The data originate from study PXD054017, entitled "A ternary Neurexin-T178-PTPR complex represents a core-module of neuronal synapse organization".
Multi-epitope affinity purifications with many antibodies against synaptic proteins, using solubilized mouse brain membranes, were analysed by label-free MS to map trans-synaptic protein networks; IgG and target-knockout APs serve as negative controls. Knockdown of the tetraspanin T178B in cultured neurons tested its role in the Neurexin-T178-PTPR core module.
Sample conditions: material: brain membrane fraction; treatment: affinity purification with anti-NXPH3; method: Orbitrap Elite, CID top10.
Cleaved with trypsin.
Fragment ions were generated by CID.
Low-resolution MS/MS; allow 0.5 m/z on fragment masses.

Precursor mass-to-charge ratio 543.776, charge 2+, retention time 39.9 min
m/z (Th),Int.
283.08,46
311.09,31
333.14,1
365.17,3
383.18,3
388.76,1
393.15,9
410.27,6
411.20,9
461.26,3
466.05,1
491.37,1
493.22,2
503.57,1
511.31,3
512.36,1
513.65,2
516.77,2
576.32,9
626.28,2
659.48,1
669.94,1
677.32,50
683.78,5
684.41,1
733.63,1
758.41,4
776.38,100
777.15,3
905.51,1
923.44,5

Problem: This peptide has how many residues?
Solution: 9 residues long.

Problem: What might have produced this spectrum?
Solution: YFVTDNVTK [0.99]

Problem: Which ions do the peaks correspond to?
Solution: 283.08 a2; 311.09 b2; 393.15 b3-NH3; 410.27 b3; 461.26 y4; 493.22 b4-H2O; 511.31 b4; 512.36 b4 isotope; 576.32 y5; 626.28 b5; 677.32 y6; 758.41 y7-H2O; 776.38 y7

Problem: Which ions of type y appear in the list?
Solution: y4, y5, y6 and y7.

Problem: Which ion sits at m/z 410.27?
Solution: The signal at m/z 410.27 is annotated b3: the first 3 residues (YFV), charge 1+.